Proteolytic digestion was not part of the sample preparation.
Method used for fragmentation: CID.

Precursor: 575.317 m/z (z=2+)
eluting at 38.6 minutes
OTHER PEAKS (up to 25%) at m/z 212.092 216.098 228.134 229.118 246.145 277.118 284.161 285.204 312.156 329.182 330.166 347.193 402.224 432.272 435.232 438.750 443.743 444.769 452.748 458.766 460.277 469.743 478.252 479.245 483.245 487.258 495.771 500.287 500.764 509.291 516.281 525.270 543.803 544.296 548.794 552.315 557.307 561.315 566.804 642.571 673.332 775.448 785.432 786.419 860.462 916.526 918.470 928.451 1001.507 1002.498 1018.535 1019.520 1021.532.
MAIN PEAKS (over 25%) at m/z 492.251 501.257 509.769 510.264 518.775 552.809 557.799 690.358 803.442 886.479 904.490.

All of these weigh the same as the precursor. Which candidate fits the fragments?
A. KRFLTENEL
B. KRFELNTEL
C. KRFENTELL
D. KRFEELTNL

D
Ion matches (b and y): 6 for A, 6 for B, 6 for C and 14 for D.

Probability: 0.99
Matched peaks: {"216.098": "internal TN", "228.134": "y2-H2O", "229.118": "y2-NH3", "246.145": "y2", "277.118": "internal FE", "285.204": "b2", "329.182": "y3-H2O", "330.166": "y3-NH3", "347.193": "y3", "402.224": "b6^2+", "432.272": "b3", "443.743": "b7-H2O^2+", "452.748": "b7^2+", "460.277": "y4", "500.764": "b8-H2O^2+", "501.257": "b8-NH3^2+", "509.769": "b8^2+", "561.315": "b4", "566.804": "p-NH3^2+", "673.332": "b5-NH3", "690.358": "b5", "775.448": "a6", "785.432": "b6-H2O", "786.419": "b6-NH3", "803.442": "b6", "886.479": "b7-H2O", "904.490": "b7", "1001.507": "b8-NH3", "1018.535": "b8", "1021.532": "y8"}